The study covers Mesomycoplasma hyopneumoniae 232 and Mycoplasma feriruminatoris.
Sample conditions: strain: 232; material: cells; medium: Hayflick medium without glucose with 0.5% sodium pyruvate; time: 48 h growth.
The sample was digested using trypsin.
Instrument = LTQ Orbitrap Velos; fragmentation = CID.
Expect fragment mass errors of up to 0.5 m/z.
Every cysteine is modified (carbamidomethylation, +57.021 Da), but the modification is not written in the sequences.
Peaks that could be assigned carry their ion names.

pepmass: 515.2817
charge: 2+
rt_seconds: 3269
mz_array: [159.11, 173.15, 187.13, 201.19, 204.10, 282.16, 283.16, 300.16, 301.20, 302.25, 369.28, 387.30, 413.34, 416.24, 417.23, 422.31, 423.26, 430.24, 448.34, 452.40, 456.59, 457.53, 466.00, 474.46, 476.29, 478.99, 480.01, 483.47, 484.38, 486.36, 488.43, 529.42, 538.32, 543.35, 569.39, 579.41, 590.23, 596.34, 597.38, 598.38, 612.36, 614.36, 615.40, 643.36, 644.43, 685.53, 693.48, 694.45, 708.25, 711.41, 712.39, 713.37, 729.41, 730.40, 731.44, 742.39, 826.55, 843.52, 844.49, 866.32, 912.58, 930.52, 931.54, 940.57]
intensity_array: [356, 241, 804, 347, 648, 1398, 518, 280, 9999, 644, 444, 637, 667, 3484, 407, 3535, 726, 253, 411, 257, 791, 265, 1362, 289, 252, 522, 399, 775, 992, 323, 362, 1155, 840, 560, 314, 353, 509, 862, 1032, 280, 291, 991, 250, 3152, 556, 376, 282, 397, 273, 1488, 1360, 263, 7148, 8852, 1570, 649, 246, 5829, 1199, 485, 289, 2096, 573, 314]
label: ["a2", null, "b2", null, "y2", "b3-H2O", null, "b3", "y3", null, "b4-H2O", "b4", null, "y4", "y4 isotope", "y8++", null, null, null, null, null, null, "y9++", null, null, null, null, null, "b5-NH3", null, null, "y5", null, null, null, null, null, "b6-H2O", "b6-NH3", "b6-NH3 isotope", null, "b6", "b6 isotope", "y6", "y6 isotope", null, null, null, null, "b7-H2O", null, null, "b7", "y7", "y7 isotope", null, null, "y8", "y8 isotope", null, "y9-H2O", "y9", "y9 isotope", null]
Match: VSLSNLDPGK
Conf.: high, 99%
Other contenders: none in contention
Modifications: none
Intensity explained: 80%
Backbone bonds with an ion: 8 of 9
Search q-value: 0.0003
Measured neutral mass: 1028.549 Da
Residues whose order the peaks leave open: G9-K10